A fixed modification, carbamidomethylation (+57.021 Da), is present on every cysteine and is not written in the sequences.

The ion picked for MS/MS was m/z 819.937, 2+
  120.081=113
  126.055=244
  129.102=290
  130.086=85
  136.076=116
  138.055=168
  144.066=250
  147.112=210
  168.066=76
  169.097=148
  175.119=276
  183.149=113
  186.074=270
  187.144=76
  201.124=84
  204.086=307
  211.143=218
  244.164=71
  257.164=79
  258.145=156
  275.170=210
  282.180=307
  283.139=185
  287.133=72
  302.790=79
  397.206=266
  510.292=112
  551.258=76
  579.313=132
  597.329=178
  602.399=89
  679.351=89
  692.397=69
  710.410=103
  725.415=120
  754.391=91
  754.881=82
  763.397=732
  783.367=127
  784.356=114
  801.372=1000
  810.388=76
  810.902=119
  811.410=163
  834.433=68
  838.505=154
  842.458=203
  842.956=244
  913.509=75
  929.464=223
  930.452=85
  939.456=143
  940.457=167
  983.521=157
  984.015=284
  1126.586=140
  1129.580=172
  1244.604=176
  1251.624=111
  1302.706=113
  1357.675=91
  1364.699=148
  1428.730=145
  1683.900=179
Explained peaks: 129.102 y1-H2O; 130.086 y1-NH3; 147.112 y1; 169.097 int(PA); 183.149 a2; 201.124 int(SL); 211.143 b2; 258.145 y2-NH3; 275.170 y2; 282.180 b3; 283.139 int(PAN); 397.206 int(PALD); 510.292 b5; 579.313 b6-H2O; 597.329 b6; 679.351 y12++; 692.397 b7-H2O; 710.410 b7; 754.391 y14-H2O++; 754.881 y14-NH3++; 763.397 y14++; 783.367 y7-H2O; 784.356 y7-NH3; 801.372 y7; 811.410 precursor-NH3++; 838.505 b8; 929.464 y8; 1129.580 y10; 1244.604 y11; 1357.675 y12; 1364.699 b13; 1428.730 y13
Candidate: IPALDSLKPANEDQK, 99%
Share of listed intensity explained: 58%
Neutral mass: 1637.859 Da
Cleavage: one end was not made by the enzyme
Residues whose order the peaks leave open: P9-D13

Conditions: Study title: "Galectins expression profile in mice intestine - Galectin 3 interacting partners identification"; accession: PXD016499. This sample is of Mus musculus origin. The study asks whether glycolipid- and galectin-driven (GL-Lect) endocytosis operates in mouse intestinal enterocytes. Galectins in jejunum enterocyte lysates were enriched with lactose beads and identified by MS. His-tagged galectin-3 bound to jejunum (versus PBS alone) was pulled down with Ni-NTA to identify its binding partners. Sample conditions: strain: C57BL/6; material: jejunum enterocytes. The protease used was trypsin. Fragmentation | HCD.